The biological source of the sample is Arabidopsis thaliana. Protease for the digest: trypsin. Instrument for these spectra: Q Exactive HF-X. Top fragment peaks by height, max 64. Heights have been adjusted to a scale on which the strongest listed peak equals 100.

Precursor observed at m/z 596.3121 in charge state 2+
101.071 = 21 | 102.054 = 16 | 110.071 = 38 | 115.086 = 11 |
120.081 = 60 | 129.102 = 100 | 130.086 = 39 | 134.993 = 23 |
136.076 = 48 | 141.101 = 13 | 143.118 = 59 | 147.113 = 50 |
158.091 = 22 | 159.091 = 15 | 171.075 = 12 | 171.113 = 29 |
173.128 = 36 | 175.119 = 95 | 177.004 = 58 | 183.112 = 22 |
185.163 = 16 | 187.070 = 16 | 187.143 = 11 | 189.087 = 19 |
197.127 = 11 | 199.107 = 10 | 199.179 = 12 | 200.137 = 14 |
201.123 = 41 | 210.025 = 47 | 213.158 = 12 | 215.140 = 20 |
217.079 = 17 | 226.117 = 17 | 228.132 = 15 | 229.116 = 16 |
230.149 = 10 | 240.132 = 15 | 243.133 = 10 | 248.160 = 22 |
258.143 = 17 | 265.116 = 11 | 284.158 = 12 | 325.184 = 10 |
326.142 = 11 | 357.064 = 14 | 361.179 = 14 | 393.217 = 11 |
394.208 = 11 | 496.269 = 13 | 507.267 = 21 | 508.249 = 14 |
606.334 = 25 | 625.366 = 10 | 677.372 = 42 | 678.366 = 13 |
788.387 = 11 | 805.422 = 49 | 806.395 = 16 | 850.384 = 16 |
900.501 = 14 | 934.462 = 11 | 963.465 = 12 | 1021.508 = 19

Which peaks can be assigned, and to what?
y1+ (175.119), y3+ (393.217), y4+ (507.267), y5+ (606.334), y6+ (677.372), y7+ (805.422), y8+ (934.462), y9+ (1021.508), b2+ (171.113), b3+ (258.143), y1-NH3+ (158.091), b3-H2O+ (240.132), a2+ (143.118), a3+ (230.149), Imm-Q (101.071), Imm-E (102.054), Imm-F (120.081)

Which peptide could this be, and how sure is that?
GLSEQAVNAFR
Assignment confidence: 99%

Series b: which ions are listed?
b2 and b3.

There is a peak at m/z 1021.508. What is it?
Ion y9+ is the peak at m/z 1021.508: the last 9 residues (SEQAVNAFR), charge 1+.